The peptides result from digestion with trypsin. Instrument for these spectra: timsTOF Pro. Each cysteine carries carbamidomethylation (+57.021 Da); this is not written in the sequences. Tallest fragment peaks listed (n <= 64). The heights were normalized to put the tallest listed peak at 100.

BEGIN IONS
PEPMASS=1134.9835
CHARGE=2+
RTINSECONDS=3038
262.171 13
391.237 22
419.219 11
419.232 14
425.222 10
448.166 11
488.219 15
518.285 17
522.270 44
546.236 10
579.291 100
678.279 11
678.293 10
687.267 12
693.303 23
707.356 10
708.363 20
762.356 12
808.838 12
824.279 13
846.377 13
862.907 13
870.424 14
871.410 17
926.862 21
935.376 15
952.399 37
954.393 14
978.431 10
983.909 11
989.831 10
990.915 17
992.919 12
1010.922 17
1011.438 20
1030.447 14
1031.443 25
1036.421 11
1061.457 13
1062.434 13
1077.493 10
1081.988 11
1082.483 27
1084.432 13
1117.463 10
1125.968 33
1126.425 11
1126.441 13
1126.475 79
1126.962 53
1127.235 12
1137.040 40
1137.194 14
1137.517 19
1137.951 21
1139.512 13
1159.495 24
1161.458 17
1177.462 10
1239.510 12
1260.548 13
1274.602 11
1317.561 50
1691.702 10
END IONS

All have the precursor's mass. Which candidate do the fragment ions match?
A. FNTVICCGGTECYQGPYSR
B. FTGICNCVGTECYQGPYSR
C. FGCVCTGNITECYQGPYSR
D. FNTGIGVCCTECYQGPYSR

B

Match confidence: high, 99%
What each peak is: y3 425.222; y4 522.270; y5 579.291; y6 707.356; y7 870.424; y8 1030.447; y9 1159.495; y10 1260.548; y11 1317.561; y17²⁺ 1010.922; y18²⁺ 1061.457; b4 419.232; b6 693.303; b8 952.399; b11 1239.510; b8-NH3 935.376; a4 391.237; prec-H2O²⁺ 1125.968; prec-NH3²⁺ 1126.475